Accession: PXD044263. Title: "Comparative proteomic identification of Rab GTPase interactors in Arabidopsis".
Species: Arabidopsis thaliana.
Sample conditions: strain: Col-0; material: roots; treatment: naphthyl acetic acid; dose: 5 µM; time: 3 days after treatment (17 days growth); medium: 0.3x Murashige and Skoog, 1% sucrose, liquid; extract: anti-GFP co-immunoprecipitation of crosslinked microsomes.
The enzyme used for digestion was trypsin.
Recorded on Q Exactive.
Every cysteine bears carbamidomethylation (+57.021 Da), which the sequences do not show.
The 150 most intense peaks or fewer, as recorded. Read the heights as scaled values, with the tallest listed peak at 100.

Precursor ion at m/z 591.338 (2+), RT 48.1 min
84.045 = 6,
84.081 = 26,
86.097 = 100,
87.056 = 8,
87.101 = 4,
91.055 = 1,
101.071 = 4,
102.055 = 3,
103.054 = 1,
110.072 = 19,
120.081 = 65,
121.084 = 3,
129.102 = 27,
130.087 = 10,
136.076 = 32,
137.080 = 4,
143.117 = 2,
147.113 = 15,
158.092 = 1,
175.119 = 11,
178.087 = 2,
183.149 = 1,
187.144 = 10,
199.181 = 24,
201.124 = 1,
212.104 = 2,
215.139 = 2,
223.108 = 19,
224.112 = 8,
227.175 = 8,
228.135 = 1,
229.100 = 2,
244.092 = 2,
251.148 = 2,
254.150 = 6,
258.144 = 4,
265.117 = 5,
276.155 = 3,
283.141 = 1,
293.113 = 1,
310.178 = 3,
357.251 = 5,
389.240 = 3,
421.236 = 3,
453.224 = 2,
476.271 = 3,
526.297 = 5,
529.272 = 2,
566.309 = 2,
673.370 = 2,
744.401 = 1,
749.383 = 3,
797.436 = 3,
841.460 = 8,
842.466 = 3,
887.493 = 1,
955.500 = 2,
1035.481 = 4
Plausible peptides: {"IINPAFHLEK": "strong, 95%"}
Elemental formula: C56H88N14O14
Share of listed intensity explained: 73%
Bond coverage: 8 of 9
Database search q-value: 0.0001
Explained peaks:
immonium L/I: 86.10
immonium F: 120.08
y1-H2O: 129.10
immonium K-NH3: 84.08
a2: 199.18
immonium H: 110.07
y1: 147.11
y1-NH3: 130.09
y7: 841.46
immonium N: 87.06
b2: 227.18
immonium E-H2O: 84.05
y4: 526.30
immonium L/I 13C: 87.10
y2-H2O: 258.14
y7 13C: 842.47
immonium E: 102.06
immonium F 13C: 121.08
y2: 276.16
y7 2+: 421.24
y3: 389.24
internal HL: 251.15
y5: 673.37
internal PAFH: 453.22
internal NP: 212.10
y8: 955.50
internal PAFHL: 566.31
internal IN: 228.14
internal NPA: 283.14
y6: 744.40